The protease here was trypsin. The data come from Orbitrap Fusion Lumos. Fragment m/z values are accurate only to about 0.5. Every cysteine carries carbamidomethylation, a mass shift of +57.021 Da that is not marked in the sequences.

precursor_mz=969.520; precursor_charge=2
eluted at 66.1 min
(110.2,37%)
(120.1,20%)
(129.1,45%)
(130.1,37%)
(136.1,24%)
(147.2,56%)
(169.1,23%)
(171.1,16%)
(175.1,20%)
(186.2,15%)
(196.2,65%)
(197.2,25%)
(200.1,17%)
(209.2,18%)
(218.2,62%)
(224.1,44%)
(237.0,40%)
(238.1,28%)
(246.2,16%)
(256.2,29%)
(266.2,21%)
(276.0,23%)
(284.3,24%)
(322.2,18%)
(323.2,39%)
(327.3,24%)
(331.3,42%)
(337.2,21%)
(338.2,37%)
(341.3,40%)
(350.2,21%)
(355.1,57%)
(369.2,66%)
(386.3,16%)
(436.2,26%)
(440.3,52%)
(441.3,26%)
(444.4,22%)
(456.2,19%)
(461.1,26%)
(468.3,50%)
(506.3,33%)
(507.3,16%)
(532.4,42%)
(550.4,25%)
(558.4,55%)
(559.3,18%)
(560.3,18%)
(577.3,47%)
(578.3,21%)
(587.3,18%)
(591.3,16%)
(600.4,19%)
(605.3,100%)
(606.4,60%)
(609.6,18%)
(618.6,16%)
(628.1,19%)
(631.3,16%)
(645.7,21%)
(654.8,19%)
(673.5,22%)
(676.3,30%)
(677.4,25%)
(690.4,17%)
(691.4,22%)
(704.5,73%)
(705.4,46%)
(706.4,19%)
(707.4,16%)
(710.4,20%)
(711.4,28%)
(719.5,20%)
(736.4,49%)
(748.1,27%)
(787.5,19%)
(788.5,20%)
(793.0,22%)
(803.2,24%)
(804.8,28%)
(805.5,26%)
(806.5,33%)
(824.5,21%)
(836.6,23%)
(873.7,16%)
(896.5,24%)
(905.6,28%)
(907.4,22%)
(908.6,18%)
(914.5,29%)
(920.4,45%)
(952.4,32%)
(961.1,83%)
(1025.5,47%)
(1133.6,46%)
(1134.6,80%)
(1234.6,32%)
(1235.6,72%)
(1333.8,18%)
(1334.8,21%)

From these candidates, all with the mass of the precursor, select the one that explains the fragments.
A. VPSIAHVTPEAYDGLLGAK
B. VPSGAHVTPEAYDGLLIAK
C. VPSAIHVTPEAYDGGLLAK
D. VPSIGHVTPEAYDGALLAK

It's C: VPSAIHVTPEAYDGGLLAK.

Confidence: 99%
Fragment matches: 147.2 [y1] | 218.2 [y2] | 331.3 [y3] | 444.4 [y4] | 558.4 [y6] | 673.5 [y7] | 836.6 [y8] | 907.4 [y9] | 1133.6 [y11] | 1234.6 [y12] | 1333.8 [y13] | 197.2 [b2] | 284.3 [b3] | 355.1 [b4] | 468.3 [b5] | 605.3 [b6] | 704.5 [b7] | 805.5 [b8] | 129.1 [y1-H2O] | 200.1 [y2-H2O] | 266.2 [b3-H2O] | 337.2 [b4-H2O] | 587.3 [b6-H2O] | 787.5 [b8-H2O] | 169.1 [a2] | 256.2 [a3] | 327.3 [a4] | 440.3 [a5] | 110.2 [immonium H] | 136.1 [immonium Y] | 559.3 [y6 iso1]